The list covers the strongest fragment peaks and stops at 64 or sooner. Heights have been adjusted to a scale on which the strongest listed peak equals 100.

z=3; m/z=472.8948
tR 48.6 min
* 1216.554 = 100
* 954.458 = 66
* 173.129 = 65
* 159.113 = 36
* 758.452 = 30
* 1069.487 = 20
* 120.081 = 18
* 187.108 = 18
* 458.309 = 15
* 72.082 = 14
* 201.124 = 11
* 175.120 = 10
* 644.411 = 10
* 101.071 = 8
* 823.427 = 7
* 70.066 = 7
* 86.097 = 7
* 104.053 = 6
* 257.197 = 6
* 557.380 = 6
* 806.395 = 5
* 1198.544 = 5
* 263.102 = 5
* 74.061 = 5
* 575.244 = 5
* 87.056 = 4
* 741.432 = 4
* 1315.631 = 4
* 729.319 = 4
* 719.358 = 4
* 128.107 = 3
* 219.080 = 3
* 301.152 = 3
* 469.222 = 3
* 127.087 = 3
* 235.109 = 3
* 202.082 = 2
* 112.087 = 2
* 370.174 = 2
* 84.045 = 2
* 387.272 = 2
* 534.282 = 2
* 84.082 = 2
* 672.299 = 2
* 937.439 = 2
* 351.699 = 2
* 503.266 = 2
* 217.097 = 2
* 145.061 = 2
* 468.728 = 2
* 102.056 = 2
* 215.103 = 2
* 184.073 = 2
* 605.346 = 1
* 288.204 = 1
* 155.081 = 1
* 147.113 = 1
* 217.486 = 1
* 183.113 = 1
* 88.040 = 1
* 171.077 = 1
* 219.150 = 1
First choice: TVFDMSGQGRYR
Chance of being right: 99%
Modifications: none
Theoretical neutral mass: 1415.6616 Da
Cleavages seen: 6 of 11
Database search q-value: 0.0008
Source protein: ADP-ribosylation factor-like protein 6 (ARL6, Q9H0F7)
Residues: 66-77
Organism: Homo sapiens
Precursor neutral mass: 1415.663 Da
Order not fixed by the main ion series: S6-Y11
Interpreted peaks:
72.082 → imm(V)
74.061 → a1
84.045 → imm(Q-NH3)
88.040 → imm(D)
101.071 → imm(Q)
104.053 → imm(M)
112.087 → imm(R-NH3)
120.081 → imm(F)
145.061 → internal-SG
173.129 → a2
175.120 → y1
183.113 → b2-H2O
201.124 → b2
219.080 → internal-MS
235.109 → internal-FD-CO
263.102 → internal-FD
468.728 → y8-H2O 2+
469.222 → y8-NH3 2+
534.282 → y4-NH3
719.358 → y6-NH3
806.395 → y7-NH3
823.427 → y7
937.439 → y8-NH3
954.458 → y8
1069.487 → y9
1198.544 → y10-H2O
1216.554 → y10
1315.631 → y11
Another precursor seems to contribute: SVNSVAVLR/2 at m/z 472.78, with b2 187.108, y2 288.204, b3 301.152, y3 387.272, y4 458.309, y5 557.380, y6 644.411, y7 758.452

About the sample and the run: The biological material was derived from Homo sapiens. A protease was not used on the sample before the peptides were measured. The instrument was orbitrap.